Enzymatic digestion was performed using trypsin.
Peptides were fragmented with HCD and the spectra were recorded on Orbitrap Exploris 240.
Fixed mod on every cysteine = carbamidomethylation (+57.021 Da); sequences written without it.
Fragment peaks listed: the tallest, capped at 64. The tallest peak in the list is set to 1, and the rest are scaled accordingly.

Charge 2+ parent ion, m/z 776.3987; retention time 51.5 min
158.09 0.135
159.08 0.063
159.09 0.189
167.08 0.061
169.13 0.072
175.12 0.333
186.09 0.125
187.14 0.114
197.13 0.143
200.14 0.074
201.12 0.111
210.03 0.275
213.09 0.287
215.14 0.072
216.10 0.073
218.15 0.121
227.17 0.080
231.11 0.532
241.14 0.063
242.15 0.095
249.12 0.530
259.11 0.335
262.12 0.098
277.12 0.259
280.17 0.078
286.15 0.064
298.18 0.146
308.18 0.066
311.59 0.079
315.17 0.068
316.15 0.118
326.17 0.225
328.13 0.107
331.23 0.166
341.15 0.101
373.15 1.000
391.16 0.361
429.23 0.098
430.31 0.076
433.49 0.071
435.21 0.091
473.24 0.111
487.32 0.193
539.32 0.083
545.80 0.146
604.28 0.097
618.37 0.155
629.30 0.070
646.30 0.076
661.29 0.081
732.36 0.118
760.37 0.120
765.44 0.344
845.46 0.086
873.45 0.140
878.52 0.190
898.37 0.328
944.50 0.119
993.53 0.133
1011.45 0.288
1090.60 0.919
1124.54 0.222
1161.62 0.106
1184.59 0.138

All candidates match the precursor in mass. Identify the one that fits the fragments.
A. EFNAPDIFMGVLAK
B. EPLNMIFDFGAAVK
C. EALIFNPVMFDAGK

Answer: A
Matched b and y ion counts: 13 for A, 0 for B and 0 for C.

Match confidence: 99%
What each peak is: {"373.15": "b3-H2O", "1090.60": "y10", "249.12": "a2", "391.16": "b3", "765.44": "y7", "259.11": "b2-H2O", "213.09": "internal PD", "277.12": "b2", "326.17": "internal PDI", "487.32": "y5", "878.52": "y8", "331.23": "y3", "618.37": "y6", "545.80": "y10 2+", "158.09": "internal NA-CO", "993.53": "y9", "186.09": "internal NA", "218.15": "y2", "201.12": "y2-NH3", "473.24": "internal PDIF", "1161.62": "y11", "262.12": "internal FN", "604.28": "internal PDIFM", "430.31": "y4", "200.14": "y2-H2O"}